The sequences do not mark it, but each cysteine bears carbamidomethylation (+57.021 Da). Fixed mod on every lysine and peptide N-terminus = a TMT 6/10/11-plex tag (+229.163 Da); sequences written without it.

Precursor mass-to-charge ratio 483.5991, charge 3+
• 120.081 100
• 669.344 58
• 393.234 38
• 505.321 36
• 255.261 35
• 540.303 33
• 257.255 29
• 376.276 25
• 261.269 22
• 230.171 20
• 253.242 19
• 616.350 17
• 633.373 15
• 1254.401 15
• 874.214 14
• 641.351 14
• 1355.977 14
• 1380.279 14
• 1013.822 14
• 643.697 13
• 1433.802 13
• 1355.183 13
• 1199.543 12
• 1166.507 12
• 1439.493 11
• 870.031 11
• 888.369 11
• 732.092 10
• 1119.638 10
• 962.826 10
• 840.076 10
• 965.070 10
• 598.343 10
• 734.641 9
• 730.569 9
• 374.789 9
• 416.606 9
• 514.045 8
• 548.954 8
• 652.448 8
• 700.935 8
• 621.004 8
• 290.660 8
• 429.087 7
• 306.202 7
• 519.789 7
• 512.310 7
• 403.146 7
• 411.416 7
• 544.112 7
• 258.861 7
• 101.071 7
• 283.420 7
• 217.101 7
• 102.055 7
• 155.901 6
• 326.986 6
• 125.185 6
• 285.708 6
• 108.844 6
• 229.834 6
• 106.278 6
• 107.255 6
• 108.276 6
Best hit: YFEFQEK
Estimated confidence: 0.99
Other possibilities: none
Modified residues: only the fixed ones
Chemical formula: C64[13C]8H103N11[15N]2O18
Calculated monoisotopic mass: 1447.7753 Da
Explained intensity: 41%
Cleavages seen: 6 of 6
Protein: Arp2/3 complex 34 kDa subunit (MGAL_10B049048, A0A8B6CTE1)
Observed mass: 1447.775 Da
Residues whose order the peaks leave open: none
Ions assigned: immonium Q (101.071), immonium E (102.055), immonium F (120.081), tag ion (230.171), y1+ (376.276), b1+ (393.234), y2+ (505.321), a2+ (512.310), b2+ (540.303), y3-NH3+ (616.350), y3+ (633.373), a3+ (641.351), b3+ (669.344)

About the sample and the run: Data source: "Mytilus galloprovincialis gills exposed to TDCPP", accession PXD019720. The sample material stems from Mytilus galloprovincialis. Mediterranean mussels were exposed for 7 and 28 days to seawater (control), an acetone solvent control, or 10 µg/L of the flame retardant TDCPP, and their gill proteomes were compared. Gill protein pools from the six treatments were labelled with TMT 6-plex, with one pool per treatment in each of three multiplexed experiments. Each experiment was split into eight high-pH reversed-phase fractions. Gill proteins extracted in urea/thiourea/CHAPS, pooled (4 gills), acetone-precipitated, reduced, alkylated, trypsin-digested, TMT6plex-labelled, high-pH reversed-phase fractionated (8 fractions); nanoLC-MS/MS on an LTQ Orbitrap Elite. The sample: run type: fraction series; material: gills; mixed conditions: control, solvent control (acetone) and TDCPP 10 µg/L at 7 and 28 days; extract: high pH reversed-phase peptide fraction; fraction: fraction 5. Digestion of the proteins employed trypsin. Data acquired on LTQ Orbitrap Elite.